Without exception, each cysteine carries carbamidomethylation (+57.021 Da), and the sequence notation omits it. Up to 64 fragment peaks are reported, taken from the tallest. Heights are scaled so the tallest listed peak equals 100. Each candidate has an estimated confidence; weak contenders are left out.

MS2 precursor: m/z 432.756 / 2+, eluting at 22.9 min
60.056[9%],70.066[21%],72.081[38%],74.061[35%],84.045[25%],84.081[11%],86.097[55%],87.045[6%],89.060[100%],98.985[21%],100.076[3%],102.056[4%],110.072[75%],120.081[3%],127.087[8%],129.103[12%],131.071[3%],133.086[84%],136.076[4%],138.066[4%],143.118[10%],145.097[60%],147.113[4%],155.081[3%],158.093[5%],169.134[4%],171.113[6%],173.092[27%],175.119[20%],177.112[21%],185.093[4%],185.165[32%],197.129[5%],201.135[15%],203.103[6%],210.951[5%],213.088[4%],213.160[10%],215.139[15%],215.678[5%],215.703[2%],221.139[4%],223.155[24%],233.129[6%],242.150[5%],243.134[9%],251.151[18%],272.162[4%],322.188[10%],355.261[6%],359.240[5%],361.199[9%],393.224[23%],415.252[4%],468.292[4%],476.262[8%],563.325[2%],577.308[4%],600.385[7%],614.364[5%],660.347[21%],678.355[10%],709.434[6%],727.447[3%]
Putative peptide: HLQPITR
Certainty: 45%
Marked peaks: 70.066 imm. P, 74.061 imm. T, 84.045 imm. Q-NH3, 86.097 imm. L/I, 110.072 imm. H, 158.093 y_1-NH3, 175.119 y_1, 223.155 a_2, 251.151 b_2, 361.199 b_3-H2O, 468.292 y_4-H2O, 476.262 b_4, 614.364 y_5, 709.434 y_6-H2O, 727.447 y_6

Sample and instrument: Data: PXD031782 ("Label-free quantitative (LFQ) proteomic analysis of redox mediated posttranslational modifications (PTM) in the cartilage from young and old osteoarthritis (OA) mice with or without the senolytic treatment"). Sample: Mus musculus. The sample: strain: C57BL/6; material: knee joint cartilage; health: osteoarthritis (anterior cruciate ligament transection). The sample was digested using trypsin. Recorded on Q Exactive HF.